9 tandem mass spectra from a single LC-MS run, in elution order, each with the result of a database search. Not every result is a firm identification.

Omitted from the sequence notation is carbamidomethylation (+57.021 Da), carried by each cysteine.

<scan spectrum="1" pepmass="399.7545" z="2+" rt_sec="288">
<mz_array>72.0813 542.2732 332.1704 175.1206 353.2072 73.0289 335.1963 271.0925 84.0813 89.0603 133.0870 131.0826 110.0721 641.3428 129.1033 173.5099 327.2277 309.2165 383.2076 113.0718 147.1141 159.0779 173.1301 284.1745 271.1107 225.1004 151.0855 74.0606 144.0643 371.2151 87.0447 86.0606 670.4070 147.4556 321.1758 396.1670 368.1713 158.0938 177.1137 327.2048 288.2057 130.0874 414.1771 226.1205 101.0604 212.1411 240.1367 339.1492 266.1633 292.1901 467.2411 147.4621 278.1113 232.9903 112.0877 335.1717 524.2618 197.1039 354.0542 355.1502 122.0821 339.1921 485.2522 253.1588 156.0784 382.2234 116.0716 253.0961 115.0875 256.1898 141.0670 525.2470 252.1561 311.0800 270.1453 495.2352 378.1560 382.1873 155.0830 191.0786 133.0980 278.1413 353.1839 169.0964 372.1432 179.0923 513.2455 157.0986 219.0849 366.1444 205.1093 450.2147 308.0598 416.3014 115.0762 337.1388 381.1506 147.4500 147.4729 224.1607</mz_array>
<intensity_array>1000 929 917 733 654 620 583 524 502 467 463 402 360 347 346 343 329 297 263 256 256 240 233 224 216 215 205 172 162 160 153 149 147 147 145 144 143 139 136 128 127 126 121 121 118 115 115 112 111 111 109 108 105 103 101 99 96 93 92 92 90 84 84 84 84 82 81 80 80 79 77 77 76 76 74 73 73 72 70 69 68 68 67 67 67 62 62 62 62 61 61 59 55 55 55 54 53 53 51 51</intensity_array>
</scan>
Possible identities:
- KAARPQK, 65%
- none of these, 35%
Labelled peaks: 84.08 immonium K-NH3; 129.10 y1-H2O; 147.11 y1; 670.41 y6; 130.09 y1-NH3; 112.09 immonium R-NH3

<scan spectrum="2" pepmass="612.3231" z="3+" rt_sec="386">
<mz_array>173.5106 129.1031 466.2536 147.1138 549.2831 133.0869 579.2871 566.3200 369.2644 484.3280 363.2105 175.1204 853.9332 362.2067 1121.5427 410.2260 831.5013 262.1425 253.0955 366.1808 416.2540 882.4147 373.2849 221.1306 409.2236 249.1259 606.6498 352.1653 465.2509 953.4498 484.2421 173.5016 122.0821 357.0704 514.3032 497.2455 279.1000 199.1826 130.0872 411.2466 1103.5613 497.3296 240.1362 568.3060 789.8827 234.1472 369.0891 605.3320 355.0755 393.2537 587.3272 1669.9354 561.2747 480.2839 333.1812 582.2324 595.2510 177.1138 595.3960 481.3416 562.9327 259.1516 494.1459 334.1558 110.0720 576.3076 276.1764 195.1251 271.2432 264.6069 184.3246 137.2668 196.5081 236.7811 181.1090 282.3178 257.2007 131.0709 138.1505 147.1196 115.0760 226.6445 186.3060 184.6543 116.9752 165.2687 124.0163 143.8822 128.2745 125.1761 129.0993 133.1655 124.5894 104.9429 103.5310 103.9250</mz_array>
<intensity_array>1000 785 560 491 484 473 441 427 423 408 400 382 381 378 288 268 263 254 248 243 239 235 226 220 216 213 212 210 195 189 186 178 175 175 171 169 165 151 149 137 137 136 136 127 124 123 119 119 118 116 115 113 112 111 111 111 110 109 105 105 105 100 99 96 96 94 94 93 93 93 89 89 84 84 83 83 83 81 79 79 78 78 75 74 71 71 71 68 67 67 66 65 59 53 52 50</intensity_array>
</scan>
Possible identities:
- KKEEAKPAATETETSSK, 90%
Labelled peaks: 129.10 b2²⁺; 147.11 y1; 853.93 y16²⁺; 1121.54 y11; 882.41 y8; 606.65 precursor-NH3³⁺; 953.45 y9; 130.09 y1-NH3; 789.88 y15²⁺; 234.15 y2; 561.27 y11²⁺; 257.20 b2

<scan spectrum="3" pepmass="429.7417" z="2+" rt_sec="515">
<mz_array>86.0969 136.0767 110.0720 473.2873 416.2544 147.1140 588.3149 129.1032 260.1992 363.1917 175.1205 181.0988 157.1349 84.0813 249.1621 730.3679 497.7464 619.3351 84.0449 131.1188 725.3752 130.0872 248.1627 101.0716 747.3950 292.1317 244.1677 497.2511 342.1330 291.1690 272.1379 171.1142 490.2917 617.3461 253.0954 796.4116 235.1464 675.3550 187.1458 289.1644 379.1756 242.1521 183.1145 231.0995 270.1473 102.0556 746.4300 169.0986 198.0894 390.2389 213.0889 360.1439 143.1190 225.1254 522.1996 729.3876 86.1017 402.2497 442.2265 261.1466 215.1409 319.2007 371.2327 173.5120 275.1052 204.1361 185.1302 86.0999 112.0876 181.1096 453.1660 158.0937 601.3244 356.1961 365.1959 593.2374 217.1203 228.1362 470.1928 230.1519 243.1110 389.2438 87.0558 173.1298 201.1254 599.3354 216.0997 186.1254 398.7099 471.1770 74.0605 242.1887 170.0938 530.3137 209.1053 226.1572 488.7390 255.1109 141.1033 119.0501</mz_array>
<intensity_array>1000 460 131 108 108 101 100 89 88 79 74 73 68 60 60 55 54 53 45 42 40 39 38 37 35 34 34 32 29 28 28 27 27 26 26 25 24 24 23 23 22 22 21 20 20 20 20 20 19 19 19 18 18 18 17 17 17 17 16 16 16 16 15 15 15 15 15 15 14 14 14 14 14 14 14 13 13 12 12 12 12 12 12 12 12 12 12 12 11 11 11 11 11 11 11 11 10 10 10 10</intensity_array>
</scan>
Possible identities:
- KESPEIR, 75%
- QLEAELR, 15%
The fragments do not clearly separate these candidates.
Labelled peaks under the best match: 86.10 immonium L/I; 175.12 y1; 84.08 immonium K-NH3; 730.37 y6; 84.04 immonium E-H2O; 102.06 immonium E; 442.23 b4; 112.09 immonium R-NH3; 158.09 y1-NH3; 601.32 y5; 230.15 a2

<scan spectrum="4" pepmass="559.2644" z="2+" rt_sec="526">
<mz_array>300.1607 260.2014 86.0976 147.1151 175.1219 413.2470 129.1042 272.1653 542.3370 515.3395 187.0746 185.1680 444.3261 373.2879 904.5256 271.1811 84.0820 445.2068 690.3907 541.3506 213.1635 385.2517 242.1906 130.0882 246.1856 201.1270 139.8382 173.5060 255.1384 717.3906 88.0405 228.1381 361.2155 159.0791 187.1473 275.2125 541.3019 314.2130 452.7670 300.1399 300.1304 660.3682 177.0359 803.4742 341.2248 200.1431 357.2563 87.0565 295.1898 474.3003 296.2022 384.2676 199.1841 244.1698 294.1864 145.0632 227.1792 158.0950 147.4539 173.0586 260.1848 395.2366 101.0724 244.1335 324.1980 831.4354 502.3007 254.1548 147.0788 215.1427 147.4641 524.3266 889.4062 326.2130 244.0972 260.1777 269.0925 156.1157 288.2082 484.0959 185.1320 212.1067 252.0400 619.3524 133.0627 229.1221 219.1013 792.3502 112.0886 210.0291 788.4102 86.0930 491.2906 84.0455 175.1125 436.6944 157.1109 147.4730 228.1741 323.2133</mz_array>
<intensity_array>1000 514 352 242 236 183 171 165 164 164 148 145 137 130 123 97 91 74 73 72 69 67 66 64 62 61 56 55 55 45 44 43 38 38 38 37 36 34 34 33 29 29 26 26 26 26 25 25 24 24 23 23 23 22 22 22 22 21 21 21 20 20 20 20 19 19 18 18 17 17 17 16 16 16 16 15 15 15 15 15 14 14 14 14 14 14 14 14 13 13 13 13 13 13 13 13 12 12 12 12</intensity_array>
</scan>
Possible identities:
- DGNNGGEIDVK, 90%
Labelled peaks: 86.10 immonium L/I; 147.12 y1; 129.10 y1-H2O; 84.08 immonium K-NH3; 130.09 y1-NH3; 246.19 y2; 717.39 y7; 88.04 a1; 361.22 y3; 660.37 y6; 87.06 immonium N; 474.30 y4; 145.06 a2; 173.06 b2; 831.44 y8; 269.09 b3-H2O; 84.05 immonium E-H2O; 228.17 y2-H2O

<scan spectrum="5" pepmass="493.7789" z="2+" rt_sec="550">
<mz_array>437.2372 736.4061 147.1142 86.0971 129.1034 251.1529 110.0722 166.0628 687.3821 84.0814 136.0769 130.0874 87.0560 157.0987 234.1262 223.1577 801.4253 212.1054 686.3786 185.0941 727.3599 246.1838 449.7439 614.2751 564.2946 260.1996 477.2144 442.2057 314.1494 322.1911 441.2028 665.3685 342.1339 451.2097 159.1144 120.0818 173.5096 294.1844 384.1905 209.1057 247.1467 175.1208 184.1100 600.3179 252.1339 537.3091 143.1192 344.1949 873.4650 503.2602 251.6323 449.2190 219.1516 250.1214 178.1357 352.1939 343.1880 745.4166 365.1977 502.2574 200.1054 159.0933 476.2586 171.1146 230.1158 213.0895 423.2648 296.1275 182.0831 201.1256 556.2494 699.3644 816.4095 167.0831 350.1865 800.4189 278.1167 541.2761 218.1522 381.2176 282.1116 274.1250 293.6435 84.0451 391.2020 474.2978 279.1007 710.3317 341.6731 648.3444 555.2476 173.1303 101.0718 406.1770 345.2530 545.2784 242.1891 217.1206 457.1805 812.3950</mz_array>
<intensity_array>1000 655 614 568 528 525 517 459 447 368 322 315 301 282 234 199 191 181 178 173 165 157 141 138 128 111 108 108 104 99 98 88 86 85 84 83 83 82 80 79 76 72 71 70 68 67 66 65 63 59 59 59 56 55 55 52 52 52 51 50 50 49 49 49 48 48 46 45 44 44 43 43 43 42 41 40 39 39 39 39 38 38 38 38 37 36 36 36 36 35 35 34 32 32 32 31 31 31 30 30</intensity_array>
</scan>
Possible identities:
- IHAQNYLK, 99%
Labelled peaks: 437.24 y7²⁺; 736.41 y6; 147.11 y1; 86.10 immonium L/I; 129.10 y1-H2O; 251.15 b2; 110.07 immonium H; 84.08 immonium K-NH3; 136.08 immonium Y; 130.09 y1-NH3; 87.06 immonium N; 223.16 a2; 727.36 b6; 564.29 b5; 260.20 y2; 477.21 internal AQNY; 314.15 internal AQN; 322.19 b3; 665.37 y5; 451.21 internal HAQN; 209.11 internal HA; 537.31 y4; 873.47 y7; 250.12 internal NY-CO; 200.11 internal AQ; 423.26 y3; 699.36 a6; 278.12 internal NY; 84.05 immonium Q-NH3; 391.20 internal NYL; 710.33 b6-NH3; 648.34 y5-NH3; 101.07 immonium Q; 406.18 internal QNY; 242.19 y2-H2O
Probable co-eluting peptide: SPNPDEVVK (2+), giving 185.09 b2; 246.18 y2; 345.25 y3; 474.30 y4; 686.38 y6; 800.42 y7

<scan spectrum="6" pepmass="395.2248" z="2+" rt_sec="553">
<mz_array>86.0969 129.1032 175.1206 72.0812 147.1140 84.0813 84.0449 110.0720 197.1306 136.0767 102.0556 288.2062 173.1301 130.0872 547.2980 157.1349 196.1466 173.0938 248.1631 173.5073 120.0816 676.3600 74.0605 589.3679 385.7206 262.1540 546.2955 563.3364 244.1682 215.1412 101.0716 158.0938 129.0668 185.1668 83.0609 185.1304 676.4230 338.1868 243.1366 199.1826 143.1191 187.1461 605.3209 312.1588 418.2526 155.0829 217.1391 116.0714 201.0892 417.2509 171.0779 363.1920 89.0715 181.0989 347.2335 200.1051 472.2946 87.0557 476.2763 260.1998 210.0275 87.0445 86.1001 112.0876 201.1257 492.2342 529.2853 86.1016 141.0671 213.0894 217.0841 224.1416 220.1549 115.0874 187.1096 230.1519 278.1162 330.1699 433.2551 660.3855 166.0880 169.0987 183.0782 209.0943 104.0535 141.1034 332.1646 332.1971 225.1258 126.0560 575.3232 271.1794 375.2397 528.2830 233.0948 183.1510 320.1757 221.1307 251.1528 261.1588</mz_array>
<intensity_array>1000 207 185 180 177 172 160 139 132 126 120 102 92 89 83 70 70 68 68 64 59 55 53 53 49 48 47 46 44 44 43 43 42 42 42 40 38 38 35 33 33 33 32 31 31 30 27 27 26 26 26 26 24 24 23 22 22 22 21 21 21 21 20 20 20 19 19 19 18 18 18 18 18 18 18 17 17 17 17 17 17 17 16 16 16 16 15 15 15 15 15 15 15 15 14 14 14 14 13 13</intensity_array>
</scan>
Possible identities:
- IALEDTK, 99%
Labelled peaks: 86.10 immonium L/I; 129.10 y1-H2O; 147.11 y1; 84.08 immonium K-NH3; 84.04 immonium E-H2O; 102.06 immonium E; 130.09 y1-NH3; 157.13 a2; 248.16 y2; 676.36 y6; 74.06 immonium T; 185.13 b2; 605.32 y5; 363.19 y3; 492.23 y4; 230.15 y2-H2O; 330.17 y6-NH3²⁺

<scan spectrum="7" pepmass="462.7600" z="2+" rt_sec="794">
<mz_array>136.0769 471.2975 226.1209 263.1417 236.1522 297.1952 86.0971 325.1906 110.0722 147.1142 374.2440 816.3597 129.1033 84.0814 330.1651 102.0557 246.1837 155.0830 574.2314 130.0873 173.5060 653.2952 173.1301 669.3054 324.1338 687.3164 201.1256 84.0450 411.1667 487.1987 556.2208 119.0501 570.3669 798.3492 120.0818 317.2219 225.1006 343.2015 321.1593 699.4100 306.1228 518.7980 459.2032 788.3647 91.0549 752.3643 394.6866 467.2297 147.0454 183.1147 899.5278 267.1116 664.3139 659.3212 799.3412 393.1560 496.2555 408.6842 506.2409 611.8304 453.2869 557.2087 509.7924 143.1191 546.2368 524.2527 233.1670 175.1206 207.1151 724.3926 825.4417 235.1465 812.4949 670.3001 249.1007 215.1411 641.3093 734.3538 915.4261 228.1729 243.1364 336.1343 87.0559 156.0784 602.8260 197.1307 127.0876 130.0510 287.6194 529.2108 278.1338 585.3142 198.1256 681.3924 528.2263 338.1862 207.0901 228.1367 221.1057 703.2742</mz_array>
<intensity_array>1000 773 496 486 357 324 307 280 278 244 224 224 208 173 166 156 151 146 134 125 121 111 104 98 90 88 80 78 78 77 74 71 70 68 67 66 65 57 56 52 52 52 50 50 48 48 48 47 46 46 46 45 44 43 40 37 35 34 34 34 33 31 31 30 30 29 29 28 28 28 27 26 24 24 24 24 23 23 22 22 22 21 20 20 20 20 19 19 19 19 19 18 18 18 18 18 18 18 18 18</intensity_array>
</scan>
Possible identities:
- VTESTLFK, 90%
Labelled peaks: 86.10 immonium L/I; 147.11 y1; 129.10 y1-H2O; 84.08 immonium K-NH3; 330.17 b3; 102.06 immonium E; 130.09 y1-NH3; 173.13 a2; 201.13 b2; 84.05 immonium E-H2O; 120.08 immonium F; 183.11 b2-H2O; 724.39 y6; 825.44 y7

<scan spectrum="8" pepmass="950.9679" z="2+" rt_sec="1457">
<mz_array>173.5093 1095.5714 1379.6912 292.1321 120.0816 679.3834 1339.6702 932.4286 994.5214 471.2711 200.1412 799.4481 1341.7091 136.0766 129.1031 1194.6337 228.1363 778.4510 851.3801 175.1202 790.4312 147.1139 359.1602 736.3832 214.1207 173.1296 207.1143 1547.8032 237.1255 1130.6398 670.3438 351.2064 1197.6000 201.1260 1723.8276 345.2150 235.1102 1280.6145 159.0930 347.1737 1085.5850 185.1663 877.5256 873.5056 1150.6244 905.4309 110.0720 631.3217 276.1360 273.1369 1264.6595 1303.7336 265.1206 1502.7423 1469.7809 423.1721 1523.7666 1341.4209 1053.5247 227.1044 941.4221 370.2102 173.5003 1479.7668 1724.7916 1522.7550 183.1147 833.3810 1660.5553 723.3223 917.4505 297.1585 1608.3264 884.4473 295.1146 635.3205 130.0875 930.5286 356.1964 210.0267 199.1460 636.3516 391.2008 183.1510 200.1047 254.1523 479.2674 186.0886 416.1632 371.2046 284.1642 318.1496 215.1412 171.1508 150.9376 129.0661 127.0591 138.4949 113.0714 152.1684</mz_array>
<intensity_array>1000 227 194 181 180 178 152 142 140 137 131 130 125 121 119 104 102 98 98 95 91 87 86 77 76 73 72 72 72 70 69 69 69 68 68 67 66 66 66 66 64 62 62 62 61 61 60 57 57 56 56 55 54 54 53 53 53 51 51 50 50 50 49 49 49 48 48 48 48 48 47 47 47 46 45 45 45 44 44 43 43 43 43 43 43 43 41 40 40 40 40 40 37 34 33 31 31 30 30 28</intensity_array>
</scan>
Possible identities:
- SFGMVDNGDTVVSIQGFK, 99%
Labelled peaks: 1379.69 y13; 292.13 b3; 120.08 immonium F; 679.38 y6; 129.10 y1-H2O; 778.45 y7; 147.11 y1; 207.11 a2; 351.21 y3; 235.11 b2; 877.53 y8; 1150.62 y11; 1264.66 y12; 423.17 b4; 130.09 y1-NH3; 479.27 y4

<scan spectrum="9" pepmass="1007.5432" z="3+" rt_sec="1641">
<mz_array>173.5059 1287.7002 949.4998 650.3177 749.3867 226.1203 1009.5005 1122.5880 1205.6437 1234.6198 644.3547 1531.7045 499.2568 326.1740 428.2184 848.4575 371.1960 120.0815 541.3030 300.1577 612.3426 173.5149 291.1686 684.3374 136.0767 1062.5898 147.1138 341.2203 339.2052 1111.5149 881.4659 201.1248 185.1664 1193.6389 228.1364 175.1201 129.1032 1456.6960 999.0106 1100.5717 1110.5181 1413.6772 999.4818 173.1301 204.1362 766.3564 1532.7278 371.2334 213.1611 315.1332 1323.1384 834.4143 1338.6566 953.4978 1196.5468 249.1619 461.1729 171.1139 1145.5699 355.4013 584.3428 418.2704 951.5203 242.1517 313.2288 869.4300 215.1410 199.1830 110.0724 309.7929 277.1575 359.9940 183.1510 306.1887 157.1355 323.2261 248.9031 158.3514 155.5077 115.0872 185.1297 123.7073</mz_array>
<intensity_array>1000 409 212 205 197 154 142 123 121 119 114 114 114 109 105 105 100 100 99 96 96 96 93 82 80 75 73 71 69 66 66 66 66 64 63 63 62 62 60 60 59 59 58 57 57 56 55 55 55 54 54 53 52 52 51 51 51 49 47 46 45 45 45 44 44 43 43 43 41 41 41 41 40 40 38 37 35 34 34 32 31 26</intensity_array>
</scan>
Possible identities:
- LQDALAPLGGGSQSPIDLPQITVVGSQSSGK, 90%
Labelled peaks: 1287.70 y13; 949.50 y10; 650.32 y7; 749.39 y8; 644.35 y13²⁺; 326.17 internal PID; 428.22 b4; 848.46 y9; 371.20 internal DALA; 541.30 b5; 300.16 internal DAL; 612.34 b6; 291.17 y3; 1062.59 y11; 147.11 y1; 339.21 internal LPQ; 228.14 internal LGG; 129.10 y1-H2O; 204.14 y2; 315.13 internal QDA; 584.34 a6; 242.15 b2

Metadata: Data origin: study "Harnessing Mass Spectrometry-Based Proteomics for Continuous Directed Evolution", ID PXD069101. The sample derives from Saccharomyces cerevisiae. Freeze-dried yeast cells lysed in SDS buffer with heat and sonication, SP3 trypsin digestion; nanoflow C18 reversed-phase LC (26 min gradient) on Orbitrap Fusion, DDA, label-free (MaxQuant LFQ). Sample details: method: nano C18 LC, Orbitrap Fusion DDA, label-free. Proteins were digested with trypsin. These are HCD spectra.